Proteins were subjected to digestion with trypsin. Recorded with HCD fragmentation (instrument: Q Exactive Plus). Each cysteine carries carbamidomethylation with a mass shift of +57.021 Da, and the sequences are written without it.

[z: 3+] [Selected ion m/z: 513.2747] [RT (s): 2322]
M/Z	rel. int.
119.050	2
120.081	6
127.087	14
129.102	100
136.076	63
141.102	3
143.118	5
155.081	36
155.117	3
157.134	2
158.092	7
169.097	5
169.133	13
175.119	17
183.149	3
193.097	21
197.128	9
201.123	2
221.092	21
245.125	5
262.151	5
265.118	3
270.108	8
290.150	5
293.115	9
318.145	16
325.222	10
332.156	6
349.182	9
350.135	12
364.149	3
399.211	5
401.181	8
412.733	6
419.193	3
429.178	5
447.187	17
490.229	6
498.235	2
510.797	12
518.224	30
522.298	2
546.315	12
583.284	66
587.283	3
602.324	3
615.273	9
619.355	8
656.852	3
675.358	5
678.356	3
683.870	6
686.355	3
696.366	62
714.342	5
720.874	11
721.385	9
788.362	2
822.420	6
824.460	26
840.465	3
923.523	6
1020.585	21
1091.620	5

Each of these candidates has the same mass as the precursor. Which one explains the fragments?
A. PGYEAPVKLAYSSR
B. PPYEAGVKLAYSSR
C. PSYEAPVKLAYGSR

Best fit: A

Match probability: 90%
Ions assigned: a2 at 127.087, imm. Y at 136.076, int(AP-28) at 141.102, b2 at 155.081, y1-17 at 158.092, int(AP) at 169.097, int(PV-28) at 169.133, y1 at 175.119, int(GY-28) at 193.097, int(PV) at 197.128, int(GY) at 221.092, y2-17 at 245.125, y2 at 262.151, int(YE-28) at 265.118, a3 at 290.150, int(YE) at 293.115, b3 at 318.145, int(PVK) at 325.222, y3-17 at 332.156, y3 at 349.182, int(GYE) at 350.135, int(YEA) at 364.149, y7^2+ at 412.733, a4 at 419.193, b4-18 at 429.178, b4 at 447.187, a5 at 490.229, y9^2+ at 510.797, b5 at 518.224, y10^2+ at 546.315, y5 at 583.284, a6 at 587.283, y11-17^2+ at 602.324, b6 at 615.273, y6-18 at 678.356, a7 at 686.355, y6 at 696.366, b7 at 714.342, y13^2+ at 720.874, y7 at 824.460, y8 at 923.523, y9 at 1020.585, y10 at 1091.620